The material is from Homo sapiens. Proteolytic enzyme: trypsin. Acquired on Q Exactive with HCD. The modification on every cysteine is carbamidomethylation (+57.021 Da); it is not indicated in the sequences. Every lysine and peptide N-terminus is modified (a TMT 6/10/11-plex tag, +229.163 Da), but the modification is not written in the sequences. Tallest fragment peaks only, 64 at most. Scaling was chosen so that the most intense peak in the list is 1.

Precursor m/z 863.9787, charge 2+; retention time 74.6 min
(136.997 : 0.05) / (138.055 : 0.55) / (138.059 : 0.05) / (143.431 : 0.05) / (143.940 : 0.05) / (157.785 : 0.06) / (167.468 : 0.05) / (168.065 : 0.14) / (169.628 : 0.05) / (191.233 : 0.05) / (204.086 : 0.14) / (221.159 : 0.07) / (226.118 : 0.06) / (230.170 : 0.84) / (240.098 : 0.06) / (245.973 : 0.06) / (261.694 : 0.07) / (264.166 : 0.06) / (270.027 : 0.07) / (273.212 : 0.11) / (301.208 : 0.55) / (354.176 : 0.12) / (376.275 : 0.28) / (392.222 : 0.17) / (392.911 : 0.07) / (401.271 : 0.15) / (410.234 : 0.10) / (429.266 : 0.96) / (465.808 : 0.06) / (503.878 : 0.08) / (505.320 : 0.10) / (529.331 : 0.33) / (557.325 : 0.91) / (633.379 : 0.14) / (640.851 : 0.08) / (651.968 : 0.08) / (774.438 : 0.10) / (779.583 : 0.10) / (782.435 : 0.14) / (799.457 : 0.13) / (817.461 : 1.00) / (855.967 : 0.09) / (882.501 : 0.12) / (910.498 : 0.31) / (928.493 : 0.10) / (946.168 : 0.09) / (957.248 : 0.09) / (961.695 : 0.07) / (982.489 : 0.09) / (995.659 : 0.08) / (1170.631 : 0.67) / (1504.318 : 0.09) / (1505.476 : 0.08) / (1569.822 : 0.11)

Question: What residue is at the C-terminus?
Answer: Lysine, written K.

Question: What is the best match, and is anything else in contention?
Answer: AQQPQQPSQEK, probability 0.99

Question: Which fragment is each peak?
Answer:
int. QP	226.118
cleaved tag	230.170
a1+	273.212
b1+	301.208
int. QQP	354.176
y1+	376.275
a2+	401.271
b2+	429.266
y2+	505.320
a3+	529.331
b3+	557.325
y3+	633.379
y9-H2O++	640.851
b5+	782.435
y5-H2O+	799.457
y5+	817.461
a6+	882.501
b6+	910.498
y6-NH3+	928.493
y8+	1170.631

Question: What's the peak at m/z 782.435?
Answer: The m/z 782.435 peak is b5+, meaning the first 5 residues (AQQPQ), charge 1+.

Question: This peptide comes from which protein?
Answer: Conserved oligomeric Golgi complex subunit 1 (COG1, Q8WTW3), residues 103 to 113.

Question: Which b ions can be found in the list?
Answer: b1, b2, b3, b5 and b6.

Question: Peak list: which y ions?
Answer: y1, y2, y3, y5 and y8.